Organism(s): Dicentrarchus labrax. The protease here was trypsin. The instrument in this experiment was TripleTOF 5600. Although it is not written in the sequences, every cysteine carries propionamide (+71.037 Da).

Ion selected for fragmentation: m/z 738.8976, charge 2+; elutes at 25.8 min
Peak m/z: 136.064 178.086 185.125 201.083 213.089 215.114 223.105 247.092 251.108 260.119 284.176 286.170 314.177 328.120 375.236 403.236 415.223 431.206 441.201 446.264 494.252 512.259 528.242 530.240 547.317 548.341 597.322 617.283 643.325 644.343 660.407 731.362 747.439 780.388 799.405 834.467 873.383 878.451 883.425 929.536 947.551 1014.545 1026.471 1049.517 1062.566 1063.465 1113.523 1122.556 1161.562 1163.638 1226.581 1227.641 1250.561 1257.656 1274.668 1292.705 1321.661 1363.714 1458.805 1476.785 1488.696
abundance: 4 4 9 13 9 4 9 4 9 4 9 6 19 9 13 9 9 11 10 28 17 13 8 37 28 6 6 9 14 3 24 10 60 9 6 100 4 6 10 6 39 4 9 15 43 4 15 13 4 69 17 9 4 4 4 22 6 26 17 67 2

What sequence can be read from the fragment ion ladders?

The 2+ precursor ion, m/z 738.8976, has neutral mass 1475.781 Da.

y ions: C-terminus first, starting mass water plus a proton (19.018):
y? 375.236: +356.218 = an unresolved gap
y? 446.264: +71.028 = A
y? 547.317: +101.053 = T
y? 660.407: +113.090 = L/I
y? 747.439: +87.032 = S
y? 834.467: +87.028 = S
y? 947.551: +113.084 = L/I
y? 1062.566: +115.015 = D
From the last y ion to the intact peptide (MH+): 414.22 = an unresolved gap

b-ion ladder, read starting at the N-terminus, from a single proton (1.007):
b2 185.125: +184.118 = maybe A + L/I; order not shown
b3 314.177: +129.052 = E
b4 415.223: +101.046 = T
b5 530.240: +115.017 = D
b6 643.325: +113.085 = L/I

These steps get as far as [184.118 Da]ETDLSSLTA[356.218 Da], leaving the gaps open. L stands for leucine or isoleucine, which have the same mass.

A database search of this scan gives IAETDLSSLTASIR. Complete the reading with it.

184.118 = IA (calculated 184.121)
356.218 = SIR (calculated 356.217)
The peptide's calculated mass is 1475.783 Da.

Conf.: confident
Interpreted peaks:
  185.125 b(2)
  314.177 b(3)
  375.236 y(3)
  415.223 b(4)
  446.264 y(4)
  530.240 b(5)
  547.317 y(5)
  643.325 b(6)
  660.407 y(6)
  747.439 y(7)
  834.467 y(8)
  929.536 y(9)-H2O
  947.551 y(9)
  1062.566 y(10)
  1163.638 y(11)
  1274.668 y(12)-H2O
  1363.714 y(13)
  1476.785 prec